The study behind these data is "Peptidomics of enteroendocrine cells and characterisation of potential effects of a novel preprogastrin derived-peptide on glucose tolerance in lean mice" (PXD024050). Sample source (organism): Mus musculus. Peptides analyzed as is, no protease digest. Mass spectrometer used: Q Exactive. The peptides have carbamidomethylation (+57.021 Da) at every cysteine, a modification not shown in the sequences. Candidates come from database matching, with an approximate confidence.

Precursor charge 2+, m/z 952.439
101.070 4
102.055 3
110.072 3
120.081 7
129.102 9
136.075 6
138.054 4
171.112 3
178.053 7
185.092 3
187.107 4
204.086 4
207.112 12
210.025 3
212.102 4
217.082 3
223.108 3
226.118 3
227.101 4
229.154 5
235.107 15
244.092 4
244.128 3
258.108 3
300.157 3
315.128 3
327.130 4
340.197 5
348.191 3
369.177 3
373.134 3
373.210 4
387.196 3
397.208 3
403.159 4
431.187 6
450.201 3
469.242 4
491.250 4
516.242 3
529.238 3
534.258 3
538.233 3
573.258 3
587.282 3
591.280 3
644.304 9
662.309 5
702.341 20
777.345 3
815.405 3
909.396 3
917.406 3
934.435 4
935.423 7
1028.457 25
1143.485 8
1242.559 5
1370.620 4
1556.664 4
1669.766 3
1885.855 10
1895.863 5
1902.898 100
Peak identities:
y1-H2O: 102.055
imm. F: 120.081
a2: 207.112
y2-NH3: 217.082
b2: 235.107
int GEG: 244.092
int EGA: 258.108
int LGE: 300.157
int GEGA: 315.128
int DPN: 327.130
int PNK: 340.197
b3: 348.191
b4-H2O: 387.196
int PNKE: 469.242
y4: 491.250
b5-H2O: 516.242
b5: 534.258
b6-H2O: 573.258
y5-H2O: 587.282
b6: 591.280
b7-H2O: 644.304
b7: 662.309
y6: 702.341
y9: 1028.457
y10: 1143.485
y11: 1242.559
y13: 1370.620
y15: 1556.664
y16: 1669.766
Possible sequences: {"SFLGEGAVDPNDPNKENT": "99%"}
Formula: C80H122N22O32; Calculated monoisotopic mass: 1902.8595 Da; Bond coverage: 9 of 17; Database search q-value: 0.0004; Observed mass: 1902.863 Da; Stretches of unproven order: S1-F2, G4-E5, P10-D12, P13-N14, K15-T18